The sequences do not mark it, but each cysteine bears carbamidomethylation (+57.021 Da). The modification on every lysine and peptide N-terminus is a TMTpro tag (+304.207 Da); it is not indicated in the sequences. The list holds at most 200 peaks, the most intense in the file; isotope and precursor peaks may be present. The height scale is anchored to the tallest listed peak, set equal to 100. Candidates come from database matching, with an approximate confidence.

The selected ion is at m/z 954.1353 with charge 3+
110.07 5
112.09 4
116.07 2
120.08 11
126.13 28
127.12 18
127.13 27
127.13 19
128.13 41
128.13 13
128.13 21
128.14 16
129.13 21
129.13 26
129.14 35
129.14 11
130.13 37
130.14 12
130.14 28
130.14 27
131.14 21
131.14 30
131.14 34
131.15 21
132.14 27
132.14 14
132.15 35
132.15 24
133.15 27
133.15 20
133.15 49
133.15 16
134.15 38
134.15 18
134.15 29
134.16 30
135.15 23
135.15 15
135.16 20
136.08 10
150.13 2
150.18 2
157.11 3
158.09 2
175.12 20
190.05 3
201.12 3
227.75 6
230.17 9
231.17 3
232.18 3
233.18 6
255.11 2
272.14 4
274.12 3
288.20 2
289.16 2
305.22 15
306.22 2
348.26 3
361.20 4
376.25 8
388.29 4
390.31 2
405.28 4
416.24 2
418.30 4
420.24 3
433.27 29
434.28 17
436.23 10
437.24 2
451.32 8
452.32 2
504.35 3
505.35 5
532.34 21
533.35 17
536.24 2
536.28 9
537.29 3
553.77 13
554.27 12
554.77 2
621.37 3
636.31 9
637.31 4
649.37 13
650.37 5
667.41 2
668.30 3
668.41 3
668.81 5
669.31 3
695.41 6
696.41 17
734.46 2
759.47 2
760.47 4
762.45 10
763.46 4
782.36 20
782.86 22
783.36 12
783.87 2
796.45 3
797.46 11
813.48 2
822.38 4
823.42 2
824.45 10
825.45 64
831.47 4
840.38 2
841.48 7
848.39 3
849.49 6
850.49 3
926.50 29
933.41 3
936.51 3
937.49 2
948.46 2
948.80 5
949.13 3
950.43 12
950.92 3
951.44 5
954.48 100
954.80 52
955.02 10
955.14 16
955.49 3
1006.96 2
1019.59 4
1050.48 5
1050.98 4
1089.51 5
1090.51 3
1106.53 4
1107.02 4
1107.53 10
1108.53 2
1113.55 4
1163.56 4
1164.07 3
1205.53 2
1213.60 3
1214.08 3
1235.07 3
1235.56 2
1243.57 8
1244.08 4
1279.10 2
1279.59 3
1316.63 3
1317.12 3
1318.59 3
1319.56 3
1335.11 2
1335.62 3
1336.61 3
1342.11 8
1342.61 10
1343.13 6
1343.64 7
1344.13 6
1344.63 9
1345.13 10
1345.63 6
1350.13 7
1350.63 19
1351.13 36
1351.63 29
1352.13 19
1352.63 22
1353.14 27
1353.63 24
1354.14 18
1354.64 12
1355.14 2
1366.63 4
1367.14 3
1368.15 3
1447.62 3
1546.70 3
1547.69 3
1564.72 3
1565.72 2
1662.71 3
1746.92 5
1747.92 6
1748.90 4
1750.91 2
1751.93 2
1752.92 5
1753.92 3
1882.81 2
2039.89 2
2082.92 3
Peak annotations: 112.09 imm(R-NH3), 120.08 imm(F), 126.13 tag reporter, 127.12 tag reporter, 127.13 tag reporter, 127.13 tag reporter, 128.13 tag reporter, 128.13 tag reporter, 128.13 tag reporter, 128.14 tag reporter, 129.13 tag reporter, 129.13 tag reporter, 129.14 tag reporter, 129.14 tag reporter, 130.13 tag reporter, 130.14 tag reporter, 130.14 tag reporter, 130.14 tag reporter, 131.14 tag reporter, 131.14 tag reporter, 131.14 tag reporter, 131.15 tag reporter, 132.14 tag reporter, 132.14 tag reporter, 132.15 tag reporter, 132.15 tag reporter, 133.15 tag reporter, 133.15 tag reporter, 133.15 tag reporter, 133.15 tag reporter, 134.15 tag reporter, 134.15 tag reporter, 134.15 tag reporter, 134.16 tag reporter, 135.15 tag reporter, 135.15 tag reporter, 135.16 tag reporter, 136.08 imm(Y), 157.11 y1-H2O, 158.09 y1-NH3, 175.12 y1, 272.14 y2-NH3, 289.16 y2, 305.22 intact tag, 306.22 intact tag isotope, 348.26 a1, 376.25 b1, 436.23 y3, 437.24 y3 isotope, 536.28 b2, 537.29 b2 isotope, 553.77 y9++, 554.27 y9++ isotope, 554.77 y9++ 2nd isotope, 621.37 a3, 636.31 y5, 637.31 y5 isotope, 649.37 b3, 650.37 b3 isotope, 668.30 y11++, 668.81 y11++ isotope, 669.31 y11++ 2nd isotope, 762.45 b4, 763.46 b4 isotope, 782.36 y13++, 782.86 y13++ isotope, 783.36 y13++ 2nd isotope, 783.87 y13++ 3rd isotope, 822.38 y7, 831.47 b5-H2O, 849.49 b5, 850.49 b5 isotope, 933.41 y8-NH3, 948.46 parent-NH3+++, 948.80 parent-NH3+++ isotope, 949.13 parent-NH3+++ 2nd isotope, 950.43 y8, 951.44 y8 isotope, 1019.59 b7, 1089.51 y9-NH3, 1090.51 y9-NH3 isotope, 1106.53 y9, 1318.59 y11-NH3, 1447.62 y12-NH3, 1546.70 y13-NH3
Proposed sequence: ACLISLGYDVENDRQGEAEFNR [near certain, 99%]
Modifications: only the fixed ones
Chemical formula: C115[13C]7H191N33[15N]2O42S
Explained intensity: 55%
Cleavages seen: 15 of 21
Source protein: Alpha-actinin-4 (ACTN4, O43707)
Residues: 792-813
Protein's organism: Homo sapiens
Order not fixed by the main ion series: L6-G7, Y8-D9, V10-E11, N12-D13, G16-E17, A18-E19

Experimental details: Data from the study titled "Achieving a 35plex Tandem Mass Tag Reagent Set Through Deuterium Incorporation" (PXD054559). In terms of species, the sample is from Homo sapiens. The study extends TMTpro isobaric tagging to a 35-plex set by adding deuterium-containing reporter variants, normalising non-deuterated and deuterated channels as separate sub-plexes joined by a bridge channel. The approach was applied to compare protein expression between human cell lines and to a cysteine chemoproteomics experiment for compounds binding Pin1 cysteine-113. Sample conditions: material: cells. The digestion used trypsin. The fragmentation method was HCD.